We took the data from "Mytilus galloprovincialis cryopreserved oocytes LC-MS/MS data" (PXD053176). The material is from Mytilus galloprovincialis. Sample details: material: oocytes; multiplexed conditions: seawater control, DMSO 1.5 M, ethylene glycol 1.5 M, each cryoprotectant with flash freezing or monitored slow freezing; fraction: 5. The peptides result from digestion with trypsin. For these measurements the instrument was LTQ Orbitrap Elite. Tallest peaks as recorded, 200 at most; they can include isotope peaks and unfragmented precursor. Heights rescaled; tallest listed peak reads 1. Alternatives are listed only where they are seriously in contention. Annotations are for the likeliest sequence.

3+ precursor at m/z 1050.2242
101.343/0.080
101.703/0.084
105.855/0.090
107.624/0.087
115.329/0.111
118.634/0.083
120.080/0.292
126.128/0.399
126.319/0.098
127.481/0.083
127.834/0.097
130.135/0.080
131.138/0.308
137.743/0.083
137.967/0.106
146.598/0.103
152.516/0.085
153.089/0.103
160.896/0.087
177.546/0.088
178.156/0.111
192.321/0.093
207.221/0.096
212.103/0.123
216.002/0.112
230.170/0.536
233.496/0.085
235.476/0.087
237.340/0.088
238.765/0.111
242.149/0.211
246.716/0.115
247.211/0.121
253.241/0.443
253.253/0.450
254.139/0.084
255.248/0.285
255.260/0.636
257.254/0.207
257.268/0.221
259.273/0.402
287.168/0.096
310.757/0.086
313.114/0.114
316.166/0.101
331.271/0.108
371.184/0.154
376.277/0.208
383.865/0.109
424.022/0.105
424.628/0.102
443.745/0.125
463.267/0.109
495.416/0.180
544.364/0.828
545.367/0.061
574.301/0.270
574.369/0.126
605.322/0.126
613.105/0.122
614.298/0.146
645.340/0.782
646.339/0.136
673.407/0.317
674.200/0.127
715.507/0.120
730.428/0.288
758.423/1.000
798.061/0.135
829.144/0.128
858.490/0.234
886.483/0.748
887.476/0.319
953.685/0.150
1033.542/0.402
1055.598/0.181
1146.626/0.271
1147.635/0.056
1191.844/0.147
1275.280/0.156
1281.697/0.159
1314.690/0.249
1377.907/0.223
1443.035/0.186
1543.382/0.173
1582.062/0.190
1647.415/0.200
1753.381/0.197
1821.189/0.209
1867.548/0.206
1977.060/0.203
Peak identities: 758.423 = b5, 544.364 = y3, 645.340 = b4, 886.483 = b6, 230.170 = tag ion, 1033.542 = b7, 126.128 = reporter ion, 673.407 = y4, 131.138 = reporter ion, 120.080 = immonium F, 730.428 = y5, 1146.626 = b8, 574.301 = b3, 858.490 = a6, 376.277 = y1, 646.339 = b4 isotope, 130.135 = reporter ion, 545.367 = y3 isotope, 1147.635 = b8 isotope
Best match: [TMT6plex]-ENTALQFIDQSVFIGDSPNLGEPAK[TMT6plex] (0.90)
PTMs: a TMT 6/10/11-plex tag on the N-terminus and a TMT 6/10/11-plex tag on K25
Elemental formula: C135[13C]8H224N32[15N]2O45
Monoisotopic mass: 3147.6494 Da
Mass error: +0.4 ppm
Explained intensity: 39%
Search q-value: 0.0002
From protein: G8 domain-containing protein (MGAL_10B035197, A0A8B6DQH2)
Position in protein: 688-712
Species: Mytilus galloprovincialis